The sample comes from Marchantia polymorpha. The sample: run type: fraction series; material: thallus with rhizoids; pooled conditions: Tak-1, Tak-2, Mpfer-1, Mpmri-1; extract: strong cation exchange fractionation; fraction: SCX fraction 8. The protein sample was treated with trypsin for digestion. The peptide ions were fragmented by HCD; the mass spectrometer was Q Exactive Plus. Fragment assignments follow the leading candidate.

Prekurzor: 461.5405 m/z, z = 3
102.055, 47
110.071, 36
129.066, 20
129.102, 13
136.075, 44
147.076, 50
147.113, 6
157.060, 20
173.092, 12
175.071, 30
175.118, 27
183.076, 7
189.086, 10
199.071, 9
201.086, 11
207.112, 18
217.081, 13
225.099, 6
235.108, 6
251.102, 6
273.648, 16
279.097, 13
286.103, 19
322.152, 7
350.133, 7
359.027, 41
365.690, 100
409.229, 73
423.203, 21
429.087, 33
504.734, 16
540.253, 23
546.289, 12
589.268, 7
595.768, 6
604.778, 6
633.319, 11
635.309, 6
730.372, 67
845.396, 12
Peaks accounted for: 175.118 y_1, 409.229 y_3, 546.289 y_4, 273.648 y_4^2+, 633.319 y_5, 730.372 y_6, 365.690 y_6^2+, 845.396 y_7, 423.203 y_7^2+, 504.734 y_8^2+, 540.253 y_9^2+, 604.778 y_10^2+, 175.071 b_2, 595.768 y_10-H2O^2+, 157.060 b_2-H2O, 286.103 b_3-H2O, 147.076 a_2, 173.092 EA-CO internal, 183.076 EA-H2O internal, 189.086 SE-CO internal, 199.071 SE-H2O internal, 201.086 EA internal, 207.112 AY-CO internal, 217.081 SE internal, 225.099 SH internal, 235.108 AY internal, 251.102 YD-CO internal, 279.097 YD internal, 322.152 PSH internal, 350.133 AYD internal, 102.055 Imm-E, 110.071 Imm-H, 136.075 Imm-Y
Putative peptide: SSEAYDPSHPHR [0.99]
Chemical formula: C58H83N19O21
Theoretical neutral mass: 1381.6011 Da
Cleavages seen: 9 of 11
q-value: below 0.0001
Taxon: Marchantia polymorpha
Neutral mass: 1381.600 Da